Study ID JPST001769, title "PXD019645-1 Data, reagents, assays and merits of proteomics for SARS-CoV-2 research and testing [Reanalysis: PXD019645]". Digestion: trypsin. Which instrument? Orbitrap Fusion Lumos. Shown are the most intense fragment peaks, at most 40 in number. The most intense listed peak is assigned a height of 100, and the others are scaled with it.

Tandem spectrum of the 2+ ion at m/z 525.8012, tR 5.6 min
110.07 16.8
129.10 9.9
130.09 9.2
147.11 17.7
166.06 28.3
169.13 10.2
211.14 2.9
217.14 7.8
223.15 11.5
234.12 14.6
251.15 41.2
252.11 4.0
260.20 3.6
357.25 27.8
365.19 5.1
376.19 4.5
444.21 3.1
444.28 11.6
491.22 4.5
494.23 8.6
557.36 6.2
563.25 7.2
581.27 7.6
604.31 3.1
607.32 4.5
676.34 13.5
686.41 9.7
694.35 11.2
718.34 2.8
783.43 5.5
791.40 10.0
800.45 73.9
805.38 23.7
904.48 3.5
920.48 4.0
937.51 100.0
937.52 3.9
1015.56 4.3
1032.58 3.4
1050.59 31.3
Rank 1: IHNELSPLK
Conf.: confident, 99%
Close rivals: none close
PTMs: none | Theoretical neutral mass: 1049.5869 Da | Error: +0.9 ppm | Intensity explained: 78% | Observed mass: 1049.588 Da
Fragment assignments:
110.07 16.8 "imm(H)"
129.10 9.9 "y1-18"
130.09 9.2 "y1-17"
147.11 17.7 "y1"
166.06 28.3 "?"
169.13 10.2 "?"
211.14 2.9 "int PL"
217.14 7.8 "?"
223.15 11.5 "a2"
234.12 14.6 "?"
251.15 41.2 "b2"
252.11 4.0 "int HN"
260.20 3.6 "y2"
357.25 27.8 "y3"
365.19 5.1 "b3"
376.19 4.5 "?"
444.21 3.1 "int NELS"
444.28 11.6 "y4"
491.22 4.5 "?"
494.23 8.6 "b4"
557.36 6.2 "y5"
563.25 7.2 "?"
581.27 7.6 "?"
604.31 3.1 "?"
607.32 4.5 "b5"
676.34 13.5 "b6-18"
686.41 9.7 "y6"
694.35 11.2 "b6"
718.34 2.8 "?"
783.43 5.5 "y7-17"
791.40 10.0 "b7"
800.45 73.9 "y7"
805.38 23.7 "?"
904.48 3.5 "b8"
920.48 4.0 "y8-17"
937.51 100.0 "y8"
937.52 3.9 "?"
1015.56 4.3 "?"
1032.58 3.4 "?"
1050.59 31.3 "parent"